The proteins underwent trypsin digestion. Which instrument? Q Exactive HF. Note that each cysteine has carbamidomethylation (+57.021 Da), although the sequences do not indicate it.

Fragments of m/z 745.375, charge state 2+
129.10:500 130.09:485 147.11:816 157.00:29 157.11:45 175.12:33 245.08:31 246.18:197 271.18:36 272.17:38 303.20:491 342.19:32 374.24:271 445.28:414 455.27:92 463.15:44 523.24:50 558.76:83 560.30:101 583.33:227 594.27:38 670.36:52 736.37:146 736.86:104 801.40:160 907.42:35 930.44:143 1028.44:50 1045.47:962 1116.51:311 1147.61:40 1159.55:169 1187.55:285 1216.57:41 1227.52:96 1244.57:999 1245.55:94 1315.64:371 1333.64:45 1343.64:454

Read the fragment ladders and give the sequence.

The precursor is at m/z 745.375, its charge is 2+, and its neutral mass is 1488.735 Da.

y series read C-terminus first; origin at water plus a proton (19.018):
y1 147.11: +128.09 = K
y2 246.18: +99.07 = V
y3 303.20: +57.02 = G
y4 374.24: +71.04 = A
y5 445.28: +71.04 = A
y6 560.30: +115.02 = D
y 907.42: +347.12 = a gap, left open
y 1333.64: +426.22 = a gap, left open
Final y -> MH+: 156.10 = R

Beginning at a proton (1.007), read the b ions from the N-terminus:
b 342.19: +341.18 = a gap, left open
b 455.27: +113.08 = L/I
b 583.33: +128.06 = Q
b 670.36: +87.03 = S
b 801.40: +131.04 = M
b 930.44: +129.04 = E
b 1045.47: +115.03 = D
b 1116.51: +71.04 = A
b 1187.55: +71.04 = A
b 1244.57: +57.02 = G
b 1343.64: +99.07 = V
Mass difference, last b ion to MH+ minus H2O: 128.09 = K

b 342.19 plus y 1333.64 differs from the neutral mass plus two protons by 185.08 = a gap that could be A + N, or G + Q

That gives R<gap 185.08>LQSMEDAAGVK; these steps do not settle the rest. Each L may be isoleucine.

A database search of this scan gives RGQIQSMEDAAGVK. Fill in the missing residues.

185.08 = GQ (calculated 185.080)
Peptide mass: 1488.735 Da (calculated).

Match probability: 99%
Explained peaks:
b(12) 1244.57
b(9) 1045.47
y(1) 147.11
y(1)-H2O 129.10
y(3) 303.20
y(1)-NH3 130.09
b(13) 1343.64
y(5) 445.28
y(13)-H2O 1315.64
b(10) 1116.51
b(11) 1187.55
y(4) 374.24
b(5) 583.33
y(2) 246.18
a(11) 1159.55
b(7) 801.40
precursor-H2O++ 736.37
b(8) 930.44
precursor-NH3++ 736.86
y(6) 560.30
b(4) 455.27
b(10)++ 558.76
b(6) 670.36
b(9)++ 523.24
b(9)-NH3 1028.44
y(13) 1333.64
int SMED 463.15
a(12) 1216.57
b(11)++ 594.27
y(9) 907.42
b(3) 342.19
int ED 245.08